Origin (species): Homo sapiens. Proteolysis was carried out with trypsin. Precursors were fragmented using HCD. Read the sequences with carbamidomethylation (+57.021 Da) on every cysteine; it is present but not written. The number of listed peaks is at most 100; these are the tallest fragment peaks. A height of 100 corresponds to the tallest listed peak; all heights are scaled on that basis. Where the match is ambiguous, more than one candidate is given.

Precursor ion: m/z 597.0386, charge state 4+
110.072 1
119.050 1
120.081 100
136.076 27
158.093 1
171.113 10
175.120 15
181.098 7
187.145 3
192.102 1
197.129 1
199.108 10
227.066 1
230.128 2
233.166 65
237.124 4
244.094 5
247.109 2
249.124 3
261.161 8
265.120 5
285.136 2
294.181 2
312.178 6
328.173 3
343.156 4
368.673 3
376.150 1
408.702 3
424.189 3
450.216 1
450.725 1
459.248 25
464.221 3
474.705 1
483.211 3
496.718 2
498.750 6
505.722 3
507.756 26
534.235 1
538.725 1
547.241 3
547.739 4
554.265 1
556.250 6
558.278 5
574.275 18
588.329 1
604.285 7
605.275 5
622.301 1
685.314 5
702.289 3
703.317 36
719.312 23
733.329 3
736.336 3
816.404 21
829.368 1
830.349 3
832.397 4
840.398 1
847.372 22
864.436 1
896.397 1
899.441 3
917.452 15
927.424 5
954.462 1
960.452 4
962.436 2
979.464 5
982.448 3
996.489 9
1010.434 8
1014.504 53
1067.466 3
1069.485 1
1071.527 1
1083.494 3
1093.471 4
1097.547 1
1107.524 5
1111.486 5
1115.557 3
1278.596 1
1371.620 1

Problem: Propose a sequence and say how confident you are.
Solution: FLNGRFEDQYTPTIEDFHR (almost certain)

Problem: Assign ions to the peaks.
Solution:
110.072 → imm H
120.081 → imm F
136.076 → imm Y
158.093 → y1-17
171.113 → int TP-28
175.120 → y1
181.098 → int TP-18
199.108 → int TP
230.128 → y3(2+)
233.166 → a2
237.124 → int YT-28
244.094 → int DQ
247.109 → int YT-18
261.161 → b2
265.120 → int YT
285.136 → int FH
312.178 → y2
328.173 → int NGR
343.156 → y5-18(2+)
408.702 → y6(2+)
459.248 → y3
498.750 → y8-18(2+)
507.756 → y8(2+)
554.265 → b9(2+)
558.278 → y9(2+)
574.275 → y4
588.329 → b5
685.314 → y5-18
703.317 → y5
816.404 → y6
864.436 → b7
899.441 → y7-18
917.452 → y7
962.436 → b8-17
979.464 → b8
996.489 → y8-18
1014.504 → y8
1097.547 → y9-18
1107.524 → b9
1115.557 → y9

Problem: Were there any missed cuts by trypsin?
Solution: Missed cleavages: 1; C-terminal to R5.

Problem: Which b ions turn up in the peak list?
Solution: b2, b5, b7, b8 and b9.

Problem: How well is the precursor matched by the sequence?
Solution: theoretical_mz=597.0369; error=+2.8 ppm.

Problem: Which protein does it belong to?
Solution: GTP-binding protein Rhes (RASD2, Q96D21), residues 39 to 57.